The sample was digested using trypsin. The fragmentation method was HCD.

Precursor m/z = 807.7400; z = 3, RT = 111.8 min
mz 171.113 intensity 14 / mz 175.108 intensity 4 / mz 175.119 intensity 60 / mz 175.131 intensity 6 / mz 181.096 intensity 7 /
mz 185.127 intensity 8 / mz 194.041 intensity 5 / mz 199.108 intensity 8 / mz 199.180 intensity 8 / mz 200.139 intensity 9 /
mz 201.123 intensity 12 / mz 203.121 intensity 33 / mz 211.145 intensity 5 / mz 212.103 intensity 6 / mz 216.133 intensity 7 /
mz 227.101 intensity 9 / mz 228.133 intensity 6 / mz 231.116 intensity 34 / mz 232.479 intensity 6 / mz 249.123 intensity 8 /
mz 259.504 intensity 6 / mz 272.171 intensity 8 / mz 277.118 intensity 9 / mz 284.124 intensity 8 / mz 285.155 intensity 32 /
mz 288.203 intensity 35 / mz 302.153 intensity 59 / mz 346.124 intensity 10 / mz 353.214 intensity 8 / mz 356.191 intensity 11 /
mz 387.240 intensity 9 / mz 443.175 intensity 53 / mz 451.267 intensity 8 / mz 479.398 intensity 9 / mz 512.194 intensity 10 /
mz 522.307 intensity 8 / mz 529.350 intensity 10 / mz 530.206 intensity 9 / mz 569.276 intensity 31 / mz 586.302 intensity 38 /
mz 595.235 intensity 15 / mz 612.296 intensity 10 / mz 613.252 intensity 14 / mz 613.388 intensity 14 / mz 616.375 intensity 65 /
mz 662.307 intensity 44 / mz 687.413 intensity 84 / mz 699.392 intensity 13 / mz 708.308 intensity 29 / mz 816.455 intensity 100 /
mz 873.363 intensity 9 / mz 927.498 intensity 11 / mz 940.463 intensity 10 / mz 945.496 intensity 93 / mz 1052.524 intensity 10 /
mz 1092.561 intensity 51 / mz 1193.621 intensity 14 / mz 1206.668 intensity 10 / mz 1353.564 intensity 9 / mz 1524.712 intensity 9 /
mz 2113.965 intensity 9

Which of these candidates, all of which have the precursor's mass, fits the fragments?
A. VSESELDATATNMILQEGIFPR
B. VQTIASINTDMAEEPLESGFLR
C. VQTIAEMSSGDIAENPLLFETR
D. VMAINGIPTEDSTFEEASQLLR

Select D (VMAINGIPTEDSTFEEASQLLR). For the b and y ions, the match counts are 3 for A, 3 for B, 2 for C and 14 for D.

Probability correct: 0.99
Fragment assignments:
y7+ 816.455
y8+ 945.496
y6+ 687.413
y5+ 616.375
y1+ 175.119
b3+ 302.153
internal PTED 443.175
y9+ 1092.561
b6+ 586.302
y2+ 288.203
b2+ 231.116
a2+ 203.121
internal ING 285.155
b6-NH3+ 569.276
y10+ 1193.621
internal GI 171.113
b7+ 699.392
y8-H2O+ 927.498
internal AING 356.191
y4+ 529.350
internal TED 346.124
y13+ 1524.712
internal IN-CO 200.139
internal FE 277.118
internal PTEDS 530.206
internal AI 185.127
internal TF 249.123
internal PT 199.108
internal PT-H2O 181.096
internal IN 228.133
internal IP 211.145